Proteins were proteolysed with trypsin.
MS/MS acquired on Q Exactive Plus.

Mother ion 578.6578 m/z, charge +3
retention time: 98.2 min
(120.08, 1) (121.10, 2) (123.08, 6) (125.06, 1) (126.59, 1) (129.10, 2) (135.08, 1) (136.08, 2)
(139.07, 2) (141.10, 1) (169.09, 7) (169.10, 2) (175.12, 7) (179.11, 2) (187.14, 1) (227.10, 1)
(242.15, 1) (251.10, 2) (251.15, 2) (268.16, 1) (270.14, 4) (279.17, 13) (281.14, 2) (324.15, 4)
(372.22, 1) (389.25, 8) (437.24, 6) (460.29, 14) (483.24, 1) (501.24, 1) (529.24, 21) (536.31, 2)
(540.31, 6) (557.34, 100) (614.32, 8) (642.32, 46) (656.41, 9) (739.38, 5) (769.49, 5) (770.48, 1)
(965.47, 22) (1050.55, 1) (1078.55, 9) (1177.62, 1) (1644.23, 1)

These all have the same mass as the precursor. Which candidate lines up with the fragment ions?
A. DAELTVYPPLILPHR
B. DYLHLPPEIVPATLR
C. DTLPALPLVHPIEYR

DYLHLPPEIVPATLR, listed as B. b and y ions matched in the spectrum: 1 for A, 14 for B and 1 for C.

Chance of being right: 0.99
Ions assigned: 175.12 y1 +R, 389.25 y3 +TL, 460.29 y4 +A, 557.34 y5 +P, 279.17 y5++, 656.41 y6 +V, 769.49 y7 +I, 529.24 b4, 642.32 b5 +L, 739.38 b6 +P, 965.47 b8 +PE, 483.24 b8++, 1078.55 b9 +I, 1177.62 b10 +V, 372.22 y3-NH3, 540.31 y5-NH3, 251.10 a2, 501.24 a4, 1050.55 a9, 141.10 int. PA-CO, 169.10 int. PA, 227.10 int. PE, 251.15 int. LH, 268.16 int. VPA, 270.14 int. PAT, 324.15 int. PPE, 437.24 int. LPPE, 536.31 int. PPEIV, 136.08 immonium Y